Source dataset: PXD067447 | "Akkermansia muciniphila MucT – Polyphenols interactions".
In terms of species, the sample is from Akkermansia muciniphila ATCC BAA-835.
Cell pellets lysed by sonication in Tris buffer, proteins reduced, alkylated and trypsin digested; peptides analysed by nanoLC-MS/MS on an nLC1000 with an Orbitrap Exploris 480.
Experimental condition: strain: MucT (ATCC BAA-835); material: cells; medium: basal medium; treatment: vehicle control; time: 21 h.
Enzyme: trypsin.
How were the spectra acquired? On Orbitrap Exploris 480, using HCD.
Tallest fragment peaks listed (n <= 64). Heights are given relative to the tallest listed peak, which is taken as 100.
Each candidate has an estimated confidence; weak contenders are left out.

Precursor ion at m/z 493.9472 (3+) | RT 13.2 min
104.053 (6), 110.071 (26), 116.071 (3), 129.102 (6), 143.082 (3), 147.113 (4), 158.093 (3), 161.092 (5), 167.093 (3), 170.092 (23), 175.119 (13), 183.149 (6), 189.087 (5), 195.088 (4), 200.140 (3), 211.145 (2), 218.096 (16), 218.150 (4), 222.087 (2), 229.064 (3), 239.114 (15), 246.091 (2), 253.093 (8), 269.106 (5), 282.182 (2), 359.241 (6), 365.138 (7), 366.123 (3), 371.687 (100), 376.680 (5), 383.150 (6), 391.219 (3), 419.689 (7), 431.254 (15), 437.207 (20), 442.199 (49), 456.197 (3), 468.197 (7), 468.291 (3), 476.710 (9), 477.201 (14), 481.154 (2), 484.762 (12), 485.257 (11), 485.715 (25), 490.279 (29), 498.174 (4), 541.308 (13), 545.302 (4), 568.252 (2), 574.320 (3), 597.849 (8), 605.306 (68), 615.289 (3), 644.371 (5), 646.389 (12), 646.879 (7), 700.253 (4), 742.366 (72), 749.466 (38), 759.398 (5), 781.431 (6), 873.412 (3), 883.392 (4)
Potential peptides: {"STPLATKHVELGAR": 0.90}
Monoisotopic mass: 1478.8205 Da; Precursor error: -0.5 ppm; Matched intensity: 14%; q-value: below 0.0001; Organism: Akkermansia muciniphila
Marked peaks:
104.053 6 unassigned
110.071 26 imm. H
116.071 3 unassigned
129.102 6 unassigned
143.082 3 unassigned
147.113 4 unassigned
158.093 3 y1-NH3
161.092 5 a2
167.093 3 unassigned
170.092 23 unassigned
175.119 13 y1
183.149 6 unassigned
189.087 5 b2
195.088 4 unassigned
200.140 3 unassigned
211.145 2 unassigned
218.096 16 unassigned
218.150 4 unassigned
222.087 2 unassigned
229.064 3 unassigned
239.114 15 unassigned
246.091 2 unassigned
253.093 8 unassigned
269.106 5 unassigned
282.182 2 unassigned
359.241 6 unassigned
365.138 7 unassigned
366.123 3 unassigned
371.687 100 unassigned
376.680 5 unassigned
383.150 6 unassigned
391.219 3 y7++
419.689 7 unassigned
431.254 15 y12+++
437.207 20 unassigned
442.199 49 unassigned
456.197 3 unassigned
468.197 7 unassigned
468.291 3 unassigned
476.710 9 unassigned
477.201 14 unassigned
481.154 2 unassigned
484.762 12 unassigned
485.257 11 unassigned
485.715 25 unassigned
490.279 29 unassigned
498.174 4 unassigned
541.308 13 y10++
545.302 4 y5
568.252 2 unassigned
574.320 3 unassigned
597.849 8 y11++
605.306 68 unassigned
615.289 3 unassigned
644.371 5 y6
646.389 12 unassigned
646.879 7 unassigned
700.253 4 unassigned
742.366 72 unassigned
749.466 38 unassigned
759.398 5 unassigned
781.431 6 y7
873.412 3 unassigned
883.392 4 unassigned
Probable second peptide in the scan: NMHDMALR (2+, m/z 494.23): b2 246.091, y3 359.241, b3 383.150, y4 490.279, b4 498.174, y5 605.306, b6 700.253, y6 742.366